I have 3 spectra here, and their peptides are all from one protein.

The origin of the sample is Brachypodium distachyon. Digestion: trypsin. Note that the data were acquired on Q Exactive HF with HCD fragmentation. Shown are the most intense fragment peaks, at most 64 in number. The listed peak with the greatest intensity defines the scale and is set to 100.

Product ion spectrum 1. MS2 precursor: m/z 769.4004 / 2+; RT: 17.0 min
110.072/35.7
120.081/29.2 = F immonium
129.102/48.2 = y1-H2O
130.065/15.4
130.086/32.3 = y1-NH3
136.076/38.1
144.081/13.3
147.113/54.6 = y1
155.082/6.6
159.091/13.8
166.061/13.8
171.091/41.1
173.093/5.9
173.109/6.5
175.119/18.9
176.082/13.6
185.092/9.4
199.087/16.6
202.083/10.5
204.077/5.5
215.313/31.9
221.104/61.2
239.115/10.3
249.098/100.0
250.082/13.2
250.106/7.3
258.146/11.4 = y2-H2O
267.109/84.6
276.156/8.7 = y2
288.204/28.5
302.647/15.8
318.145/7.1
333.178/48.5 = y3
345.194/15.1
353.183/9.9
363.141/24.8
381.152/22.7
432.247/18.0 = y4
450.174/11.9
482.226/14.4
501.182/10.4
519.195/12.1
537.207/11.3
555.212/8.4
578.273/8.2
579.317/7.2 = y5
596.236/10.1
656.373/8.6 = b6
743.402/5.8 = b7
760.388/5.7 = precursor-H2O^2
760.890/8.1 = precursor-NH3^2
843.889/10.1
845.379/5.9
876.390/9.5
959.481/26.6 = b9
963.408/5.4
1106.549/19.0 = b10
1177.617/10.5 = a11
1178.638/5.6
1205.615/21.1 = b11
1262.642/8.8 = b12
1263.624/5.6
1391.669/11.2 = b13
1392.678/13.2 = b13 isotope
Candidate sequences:
  RSLLGESSEFVGEK, probability 99%

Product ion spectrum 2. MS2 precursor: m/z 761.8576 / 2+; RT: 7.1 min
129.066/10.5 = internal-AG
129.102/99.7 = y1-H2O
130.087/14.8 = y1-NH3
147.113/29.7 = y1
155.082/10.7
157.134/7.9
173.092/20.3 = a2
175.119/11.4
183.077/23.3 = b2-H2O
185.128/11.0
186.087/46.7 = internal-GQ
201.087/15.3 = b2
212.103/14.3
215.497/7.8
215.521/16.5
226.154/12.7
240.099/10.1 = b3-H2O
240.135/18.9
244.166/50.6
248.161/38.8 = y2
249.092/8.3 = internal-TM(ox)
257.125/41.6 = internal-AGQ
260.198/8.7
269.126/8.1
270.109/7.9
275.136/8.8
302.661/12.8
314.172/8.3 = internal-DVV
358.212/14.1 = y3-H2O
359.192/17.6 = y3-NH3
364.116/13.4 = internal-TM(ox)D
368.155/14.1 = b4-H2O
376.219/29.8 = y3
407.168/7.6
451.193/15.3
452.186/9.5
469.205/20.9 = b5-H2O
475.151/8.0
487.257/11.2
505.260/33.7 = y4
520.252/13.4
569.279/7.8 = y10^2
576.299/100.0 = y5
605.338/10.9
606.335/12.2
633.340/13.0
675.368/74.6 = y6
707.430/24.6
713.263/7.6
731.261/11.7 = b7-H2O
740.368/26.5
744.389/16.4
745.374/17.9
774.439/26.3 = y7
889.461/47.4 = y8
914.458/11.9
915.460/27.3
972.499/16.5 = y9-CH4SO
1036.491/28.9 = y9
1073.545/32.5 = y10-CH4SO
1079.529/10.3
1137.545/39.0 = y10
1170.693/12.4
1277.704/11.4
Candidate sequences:
  EAGQTM(ox)DVVAEQTK, probability 99%

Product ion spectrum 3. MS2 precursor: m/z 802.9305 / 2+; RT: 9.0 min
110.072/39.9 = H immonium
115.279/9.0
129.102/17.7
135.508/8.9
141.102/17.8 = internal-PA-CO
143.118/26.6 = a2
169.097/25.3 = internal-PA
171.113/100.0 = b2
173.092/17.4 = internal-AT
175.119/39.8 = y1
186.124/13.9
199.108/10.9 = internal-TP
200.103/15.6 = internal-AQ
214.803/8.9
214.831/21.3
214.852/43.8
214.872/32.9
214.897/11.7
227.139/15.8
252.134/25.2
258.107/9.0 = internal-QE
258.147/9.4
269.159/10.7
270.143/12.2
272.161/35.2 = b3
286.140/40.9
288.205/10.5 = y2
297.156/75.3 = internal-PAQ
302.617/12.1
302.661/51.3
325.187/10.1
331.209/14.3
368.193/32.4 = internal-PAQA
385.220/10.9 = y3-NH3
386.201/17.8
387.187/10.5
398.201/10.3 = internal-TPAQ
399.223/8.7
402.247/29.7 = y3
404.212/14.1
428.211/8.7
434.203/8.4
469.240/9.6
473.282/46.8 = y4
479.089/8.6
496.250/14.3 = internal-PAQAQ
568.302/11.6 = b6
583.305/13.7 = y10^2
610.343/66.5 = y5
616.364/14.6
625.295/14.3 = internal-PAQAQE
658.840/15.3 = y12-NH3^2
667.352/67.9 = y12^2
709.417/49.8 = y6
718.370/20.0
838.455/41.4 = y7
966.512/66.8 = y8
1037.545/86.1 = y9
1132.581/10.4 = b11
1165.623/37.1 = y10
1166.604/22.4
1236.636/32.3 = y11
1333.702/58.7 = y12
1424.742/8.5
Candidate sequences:
  VATPAQAQEVHANLR, probability 99%

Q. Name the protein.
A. Triosephosphate isomerase, cytosolic (LOC100842850, I1HC04).

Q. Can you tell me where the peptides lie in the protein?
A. RSLLGESSEFVGEK (100-113), EAGQTMDVVAEQTK (136-149), VATPAQAQEVHANLR (176-190).

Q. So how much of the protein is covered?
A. Coverage: 43 of 253 residues, 17%.